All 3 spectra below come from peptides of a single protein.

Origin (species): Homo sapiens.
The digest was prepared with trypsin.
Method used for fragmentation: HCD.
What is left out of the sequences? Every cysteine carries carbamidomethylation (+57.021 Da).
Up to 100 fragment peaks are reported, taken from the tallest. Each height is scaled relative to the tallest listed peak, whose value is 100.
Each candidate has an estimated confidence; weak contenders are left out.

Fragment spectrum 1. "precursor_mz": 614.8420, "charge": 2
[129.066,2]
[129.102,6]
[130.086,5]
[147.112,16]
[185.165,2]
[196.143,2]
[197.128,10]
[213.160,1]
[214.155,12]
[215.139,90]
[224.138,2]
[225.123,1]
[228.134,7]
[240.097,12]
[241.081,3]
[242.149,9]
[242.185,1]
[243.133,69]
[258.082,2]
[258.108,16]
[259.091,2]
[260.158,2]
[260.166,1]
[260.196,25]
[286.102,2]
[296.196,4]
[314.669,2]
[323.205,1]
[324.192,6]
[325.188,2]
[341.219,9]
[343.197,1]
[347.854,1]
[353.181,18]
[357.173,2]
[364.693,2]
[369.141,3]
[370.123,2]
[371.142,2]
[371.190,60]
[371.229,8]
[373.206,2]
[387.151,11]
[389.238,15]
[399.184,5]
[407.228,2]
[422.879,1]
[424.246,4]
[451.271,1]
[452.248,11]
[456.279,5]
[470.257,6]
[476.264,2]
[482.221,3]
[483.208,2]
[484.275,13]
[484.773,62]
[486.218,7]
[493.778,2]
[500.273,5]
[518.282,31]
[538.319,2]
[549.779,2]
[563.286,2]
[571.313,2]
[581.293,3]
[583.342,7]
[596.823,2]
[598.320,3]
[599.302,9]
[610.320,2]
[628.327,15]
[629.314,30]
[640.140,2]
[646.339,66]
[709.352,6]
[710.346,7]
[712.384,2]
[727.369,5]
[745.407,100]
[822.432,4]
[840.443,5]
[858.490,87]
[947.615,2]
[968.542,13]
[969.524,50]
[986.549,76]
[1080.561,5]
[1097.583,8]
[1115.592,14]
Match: LEQLVQEQ[Deamidated]LK (confidence 99%)
Matched peaks:
147.112: y1
260.196: y2
389.238: y3
518.282: y4
646.339: y5
745.407: y6
373.206: y6²⁺
858.490: y7
986.549: y8
493.778: y8²⁺
1115.592: y9
243.133: b2
371.190: b3
484.275: b4
583.342: b5
840.443: b7
129.102: y1-H2O
130.086: y1-NH3
242.185: y2-H2O
371.229: y3-H2O
500.273: y4-H2O
628.327: y5-H2O
629.314: y5-NH3
314.669: y5-H2O²⁺
364.693: y6-NH3²⁺
968.542: y8-H2O
969.524: y8-NH3
484.773: y8-H2O²⁺
1097.583: y9-H2O
225.123: b2-H2O
353.181: b3-H2O
822.432: b7-H2O
215.139: a2
343.197: a3
456.279: a4
185.165: int. LV-CO
213.160: int. LV
214.155: int. QL-CO
228.134: int. VQ
240.097: int. EQ-H2O
241.081: int. EQ[Deamidated]-H2O
242.149: int. QL
258.108: int. EQ
259.091: int. EQ[Deamidated]
341.219: int. QLV
357.173: int. VQE
369.141: int. QEQ[Deamidated]-H2O
387.151: int. QEQ[Deamidated]
470.257: int. EQLV
486.218: int. VQEQ[Deamidated]

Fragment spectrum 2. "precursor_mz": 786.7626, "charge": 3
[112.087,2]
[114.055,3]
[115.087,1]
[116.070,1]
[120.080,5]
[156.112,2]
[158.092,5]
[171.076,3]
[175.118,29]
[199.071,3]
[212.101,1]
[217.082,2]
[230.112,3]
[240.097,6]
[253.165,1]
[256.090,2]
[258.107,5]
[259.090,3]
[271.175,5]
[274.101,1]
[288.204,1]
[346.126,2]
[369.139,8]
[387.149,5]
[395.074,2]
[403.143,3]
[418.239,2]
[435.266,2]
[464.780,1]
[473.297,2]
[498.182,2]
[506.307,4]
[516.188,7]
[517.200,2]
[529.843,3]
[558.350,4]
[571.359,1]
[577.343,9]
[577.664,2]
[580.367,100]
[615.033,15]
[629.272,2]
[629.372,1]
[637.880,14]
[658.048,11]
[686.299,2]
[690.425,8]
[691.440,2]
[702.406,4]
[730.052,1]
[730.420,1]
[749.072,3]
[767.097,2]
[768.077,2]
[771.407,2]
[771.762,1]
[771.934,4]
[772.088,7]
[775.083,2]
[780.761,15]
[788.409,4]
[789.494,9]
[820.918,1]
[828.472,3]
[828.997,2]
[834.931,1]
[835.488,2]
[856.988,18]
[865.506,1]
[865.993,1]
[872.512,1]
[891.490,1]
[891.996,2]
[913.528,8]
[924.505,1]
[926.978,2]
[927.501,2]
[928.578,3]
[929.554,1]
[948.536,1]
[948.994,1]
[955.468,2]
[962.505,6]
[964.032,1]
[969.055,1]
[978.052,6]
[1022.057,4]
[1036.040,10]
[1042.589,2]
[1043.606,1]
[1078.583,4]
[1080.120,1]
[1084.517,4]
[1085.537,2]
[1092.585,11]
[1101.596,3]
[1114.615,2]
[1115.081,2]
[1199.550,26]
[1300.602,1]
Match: [Acetyl]-AGSEELGLREDTLRVLAAFLR (confidence 99%)
Matched peaks:
175.118: y1
288.204: y2
435.266: y3
506.307: y4
577.343: y5
690.425: y6
789.494: y7
473.297: y8²⁺
529.843: y9²⁺
580.367: y10²⁺
637.880: y11²⁺
702.406: y12²⁺
865.506: y15²⁺
114.055: b1
171.076: b2
258.107: b3
387.149: b4
516.188: b5
629.272: b6
686.299: b7
955.468: b9
1084.517: b10
1199.550: b11
1300.602: b12
834.931: b15²⁺
926.978: b17²⁺
962.505: b18²⁺
1036.040: b19²⁺
1092.585: b20²⁺
158.092: y1-NH3
271.175: y2-NH3
418.239: y3-NH3
928.578: y8-NH3
571.359: y10-H2O²⁺
629.372: y11-NH3²⁺
771.934: y13-NH3²⁺
828.472: y14-NH3²⁺
856.988: y15-NH3²⁺
913.528: y16-NH3²⁺
978.052: y17-NH3²⁺
1042.589: y18-NH3²⁺
1114.615: y20-NH3²⁺
240.097: b3-H2O
369.139: b4-H2O
498.182: b5-H2O
230.112: a3
780.761: parent-H2O³⁺
199.071: int. SE-H2O
217.082: int. SE
256.090: int. GSE-H2O
259.090: int. EE
274.101: int. GSE
403.143: int. GSEE
112.087: immonium R-NH3
120.080: immonium F

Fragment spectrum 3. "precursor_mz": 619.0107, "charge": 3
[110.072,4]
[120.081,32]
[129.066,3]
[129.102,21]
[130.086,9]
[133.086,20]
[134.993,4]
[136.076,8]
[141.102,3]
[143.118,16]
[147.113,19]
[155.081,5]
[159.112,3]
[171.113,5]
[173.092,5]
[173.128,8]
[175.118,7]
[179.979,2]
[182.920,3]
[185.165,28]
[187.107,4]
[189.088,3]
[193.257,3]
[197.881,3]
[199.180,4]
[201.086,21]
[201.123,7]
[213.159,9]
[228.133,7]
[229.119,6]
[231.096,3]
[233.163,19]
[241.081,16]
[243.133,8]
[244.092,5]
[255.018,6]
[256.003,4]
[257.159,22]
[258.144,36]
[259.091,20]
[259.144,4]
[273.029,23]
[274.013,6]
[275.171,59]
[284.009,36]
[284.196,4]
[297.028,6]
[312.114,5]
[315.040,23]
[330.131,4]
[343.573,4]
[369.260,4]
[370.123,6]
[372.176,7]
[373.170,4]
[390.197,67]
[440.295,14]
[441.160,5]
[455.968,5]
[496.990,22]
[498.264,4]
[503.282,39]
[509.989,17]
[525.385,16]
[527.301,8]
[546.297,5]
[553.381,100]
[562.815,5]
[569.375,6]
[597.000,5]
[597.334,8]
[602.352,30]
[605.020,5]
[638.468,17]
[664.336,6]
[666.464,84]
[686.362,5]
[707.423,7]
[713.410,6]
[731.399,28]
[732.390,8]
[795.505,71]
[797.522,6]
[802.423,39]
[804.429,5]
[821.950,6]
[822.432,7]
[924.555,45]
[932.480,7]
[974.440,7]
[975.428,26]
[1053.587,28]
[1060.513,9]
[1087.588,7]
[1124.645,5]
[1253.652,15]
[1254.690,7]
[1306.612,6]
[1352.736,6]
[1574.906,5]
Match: RLVALLEEEAEVIN[Deamidated]QK (confidence 99%)
Matched peaks:
147.113: y1
275.171: y2
390.197: y3
503.282: y4
602.352: y5
731.399: y6
802.423: y7
1060.513: y9
369.260: b3
440.295: b4
553.381: b5
666.464: b6
795.505: b7
924.555: b8
1053.587: b9
527.301: b9²⁺
1124.645: b10
562.815: b10²⁺
1253.652: b11
1352.736: b12
129.102: y1-H2O
130.086: y1-NH3
257.159: y2-H2O
258.144: y2-NH3
373.170: y3-NH3
525.385: a5
638.468: a6
143.118: int. VA-CO
171.113: int. VA
173.092: int. EA-CO
185.165: int. LV-CO
201.086: int. EA
201.123: int. EV-CO
213.159: int. LV
229.119: int. EV
231.096: int. EE-CO
241.081: int. EE-H2O
243.133: int. LE
244.092: int. N[Deamidated]Q
259.091: int. EE
284.196: int. LVA
330.131: int. EEA
372.176: int. LEE

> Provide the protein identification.
Bcl-2-like protein 12 (BCL2L12, Q9HB09).

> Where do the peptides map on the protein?
AGSEELGLREDTLRVLAAFLR (2-22), LEQLVQEQLK (98-107), RLVALLEEEAEVINQK (128-143).

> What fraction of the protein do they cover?
Covered: 47 of 250 residues = 19%.